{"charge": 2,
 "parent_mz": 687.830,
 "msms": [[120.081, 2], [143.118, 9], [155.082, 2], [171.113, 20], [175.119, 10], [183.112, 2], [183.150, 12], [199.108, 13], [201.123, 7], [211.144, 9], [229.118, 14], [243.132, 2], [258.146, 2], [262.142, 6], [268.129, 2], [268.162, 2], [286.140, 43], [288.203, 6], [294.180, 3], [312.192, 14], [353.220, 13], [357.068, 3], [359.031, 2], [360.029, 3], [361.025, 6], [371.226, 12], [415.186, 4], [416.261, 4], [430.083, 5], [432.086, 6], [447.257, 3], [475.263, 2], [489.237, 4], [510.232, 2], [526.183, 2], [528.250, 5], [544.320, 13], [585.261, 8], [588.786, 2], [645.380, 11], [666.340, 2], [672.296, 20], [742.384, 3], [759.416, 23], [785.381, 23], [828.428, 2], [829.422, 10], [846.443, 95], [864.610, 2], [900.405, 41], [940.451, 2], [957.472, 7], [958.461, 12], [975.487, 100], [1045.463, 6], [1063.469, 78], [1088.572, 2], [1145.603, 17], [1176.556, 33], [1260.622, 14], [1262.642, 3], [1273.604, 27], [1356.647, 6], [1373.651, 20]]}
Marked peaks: y2 (262.142), y4 (528.250), y5 (585.261), y6 (672.296), y7 (785.381), y8 (900.405), y9 (1063.469), y10 (1176.556), y10(2+) (588.786), y11 (1273.604), b2 (199.108), b3 (312.192), b4 (475.263), y4-H2O (510.232), y9-H2O (1045.463), b3-H2O (294.180), b8-H2O (829.422), a2 (171.113), a4 (447.257), internal LSG (258.146), internal PLYD (489.237)
ID: TPLYDLSGHEDK 99%
Modifications: none
Formula: C60H91N15O22
Calculated mass: 1373.6463 Da
Backbone bonds with an ion: 9 of 11
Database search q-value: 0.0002

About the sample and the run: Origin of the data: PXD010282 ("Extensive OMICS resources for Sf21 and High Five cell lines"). The study covers Spodoptera frugiperda and Trichoplusia ni. Recorded for this sample: strain: High Five; material: cells; extract: tryptic peptides, high pH reversed-phase prefractionated; method: MaxQuant Andromeda peak list, HCD FTMS. Enzymatic digestion was performed using trypsin. Multiply charged fragments may be listed at their singly charged m/z, since the data were charge-deconvoluted.